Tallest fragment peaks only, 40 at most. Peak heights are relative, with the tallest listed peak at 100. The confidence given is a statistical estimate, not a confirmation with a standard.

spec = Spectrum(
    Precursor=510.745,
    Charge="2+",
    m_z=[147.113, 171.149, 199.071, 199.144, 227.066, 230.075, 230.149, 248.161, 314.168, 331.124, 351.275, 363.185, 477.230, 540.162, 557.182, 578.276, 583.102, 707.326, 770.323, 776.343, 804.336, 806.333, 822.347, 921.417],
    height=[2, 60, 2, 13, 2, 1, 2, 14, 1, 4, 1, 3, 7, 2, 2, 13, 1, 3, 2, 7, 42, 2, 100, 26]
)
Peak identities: y1 (147.113), a2 (171.149), b2 (199.144), int ND (230.075), y2-H2O (230.149), y2 (248.161), b3 (314.168), int TND (331.124), y3 (363.185), y4 (477.230), y5 (578.276), y6 (707.326), y7-H2O (804.336), y7 (822.347), y8 (921.417)
Likeliest peptide: VVS(+27.99)ETNDTK
Assignment confidence: probable
Chemical formula: C41H69N11O19 | Explained intensity: 93% | Bonds covered: 8 of 8 | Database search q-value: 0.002 | Source protein: Keratin, type I cytoskeletal 18 (KRT18, P05783) | Taxon: Homo sapiens

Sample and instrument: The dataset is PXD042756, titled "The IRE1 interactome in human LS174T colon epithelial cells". The sample was obtained from Homo sapiens. Conditions of this sample: strain: LS174T; material: colon epithelial cell line. The peptides result from digestion with trypsin. What were the spectra measured on? Q Exactive. Where isotope peaks gave a fragment's charge, it was converted to its singly charged m/z.